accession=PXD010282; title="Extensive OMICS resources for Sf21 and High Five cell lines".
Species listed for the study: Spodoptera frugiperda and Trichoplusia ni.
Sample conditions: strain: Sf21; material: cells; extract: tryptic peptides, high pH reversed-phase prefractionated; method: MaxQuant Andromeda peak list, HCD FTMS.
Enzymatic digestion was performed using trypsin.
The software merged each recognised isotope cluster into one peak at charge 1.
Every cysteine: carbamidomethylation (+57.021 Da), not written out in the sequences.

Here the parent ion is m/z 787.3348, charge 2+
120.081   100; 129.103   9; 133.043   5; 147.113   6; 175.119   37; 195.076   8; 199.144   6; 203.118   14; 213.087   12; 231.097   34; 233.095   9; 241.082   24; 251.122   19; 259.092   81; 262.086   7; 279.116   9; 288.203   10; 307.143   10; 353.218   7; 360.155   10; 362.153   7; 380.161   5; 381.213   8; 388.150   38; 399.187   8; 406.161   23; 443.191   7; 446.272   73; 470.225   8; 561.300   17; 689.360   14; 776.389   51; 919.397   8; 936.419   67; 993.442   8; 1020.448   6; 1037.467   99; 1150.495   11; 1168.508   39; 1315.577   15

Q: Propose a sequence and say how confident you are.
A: EEFMTCSQDGTLR (0.99)

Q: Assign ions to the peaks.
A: 175.119 = y(1), 288.203 = y(2), 446.272 = y(4), 561.300 = y(5), 689.360 = y(6), 776.389 = y(7), 936.419 = y(8), 1037.467 = y(9), 1168.508 = y(10), 1315.577 = y(11), 259.092 = b(2), 406.161 = b(3), 919.397 = y(8)-NH3, 1020.448 = y(9)-NH3, 1150.495 = y(10)-H2O, 241.082 = b(2)-H2O, 388.150 = b(3)-H2O, 231.097 = a(2), 233.095 = int. MT, 251.122 = int. FM-CO, 262.086 = int. TC, 279.116 = int. FM, 362.153 = int. FMT-H2O, 380.161 = int. FMT, 120.081 = imm(F), 133.043 = imm(C(cam))